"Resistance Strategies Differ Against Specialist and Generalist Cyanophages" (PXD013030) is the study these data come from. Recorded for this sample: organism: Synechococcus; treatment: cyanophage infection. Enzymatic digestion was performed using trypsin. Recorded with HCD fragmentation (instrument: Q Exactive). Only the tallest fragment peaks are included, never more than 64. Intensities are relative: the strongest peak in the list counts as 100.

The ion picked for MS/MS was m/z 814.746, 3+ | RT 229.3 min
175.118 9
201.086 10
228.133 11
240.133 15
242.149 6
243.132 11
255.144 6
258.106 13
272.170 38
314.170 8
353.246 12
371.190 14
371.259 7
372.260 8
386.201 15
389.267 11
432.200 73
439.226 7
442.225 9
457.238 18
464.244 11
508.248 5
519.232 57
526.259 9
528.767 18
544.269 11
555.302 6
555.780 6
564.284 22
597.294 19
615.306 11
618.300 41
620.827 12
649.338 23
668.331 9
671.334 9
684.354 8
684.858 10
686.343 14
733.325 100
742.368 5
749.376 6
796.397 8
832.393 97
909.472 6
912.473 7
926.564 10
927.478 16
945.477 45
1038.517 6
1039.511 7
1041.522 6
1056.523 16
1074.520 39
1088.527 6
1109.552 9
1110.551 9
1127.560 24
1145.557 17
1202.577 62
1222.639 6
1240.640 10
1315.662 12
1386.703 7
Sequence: ASVQASAAQLEALGAELVDVSC(+57.02)PR
Chance of being right: 0.99
Molecular formula: C102H172N30O37S; Calculated mass: 2441.2220 Da; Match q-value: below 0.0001; Observed mass: 2441.216 Da
Peak assignments:
- y1, 175.118
- internal-EA, 201.086
- internal-VQ, 228.133
- b3-H2O, 240.133
- internal-QL, 242.149
- internal-LE, 243.132
- y2-NH3, 255.144
- internal-GAE, 258.106
- y2, 272.170
- internal-LEA, 314.170
- internal-QLE, 371.190
- b4, 386.201
- y3, 432.200
- b5-H2O, 439.226
- internal-AQLE, 442.225
- b5, 457.238
- y4, 519.232
- b6-H2O, 526.259
- b6, 544.269
- b7-H2O, 597.294
- b7, 615.306
- y5, 618.300
- b8-H2O, 668.331
- b8, 686.343
- y6, 733.325
- b9-H2O, 796.397
- y7, 832.393
- b10-H2O, 909.472
- b10, 927.478
- y8, 945.477
- b11-H2O, 1038.517
- b11-H2O iso1, 1039.511
- b11, 1056.523
- y9, 1074.520
- b12-H2O, 1109.552
- b12-H2O iso1, 1110.551
- b12, 1127.560
- y10, 1145.557
- y11, 1202.577
- b13-H2O, 1222.639
- b13, 1240.640
- y12, 1315.662
- y13, 1386.703